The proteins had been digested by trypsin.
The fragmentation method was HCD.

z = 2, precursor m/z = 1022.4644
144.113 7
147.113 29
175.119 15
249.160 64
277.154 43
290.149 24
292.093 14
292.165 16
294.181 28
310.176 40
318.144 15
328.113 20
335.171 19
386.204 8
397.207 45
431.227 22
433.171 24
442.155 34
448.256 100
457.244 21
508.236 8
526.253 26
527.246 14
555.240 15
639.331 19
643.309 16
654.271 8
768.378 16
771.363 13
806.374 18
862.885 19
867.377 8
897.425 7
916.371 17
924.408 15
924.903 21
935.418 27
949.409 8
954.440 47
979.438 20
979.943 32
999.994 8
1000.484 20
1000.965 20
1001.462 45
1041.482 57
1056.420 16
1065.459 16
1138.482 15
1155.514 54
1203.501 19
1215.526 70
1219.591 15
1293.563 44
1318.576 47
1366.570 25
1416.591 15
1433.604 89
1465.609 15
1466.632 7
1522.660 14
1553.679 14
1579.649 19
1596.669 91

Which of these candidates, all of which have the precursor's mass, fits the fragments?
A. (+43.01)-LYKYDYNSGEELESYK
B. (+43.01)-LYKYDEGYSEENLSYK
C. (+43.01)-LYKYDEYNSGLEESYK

Candidate A. Ion matches (b and y): 16 for A, 9 for B and 11 for C.

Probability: 0.99
Fragment matches: 147.113: y1, 310.176: y2, 397.207: y3, 526.253: y4, 639.331: y5, 768.378: y6, 897.425: y7, 954.440: y8, 1041.482: y9, 1155.514: y10, 1318.576: y11, 1433.604: y12, 1596.669: y13, 862.885: y14^2+, 448.256: b3, 949.409: b15^2+, 508.236: y4-H2O, 1138.482: y10-NH3, 1416.591: y12-NH3, 1579.649: y13-NH3, 935.418: y15-H2O^2+, 431.227: b3-NH3, 292.165: a2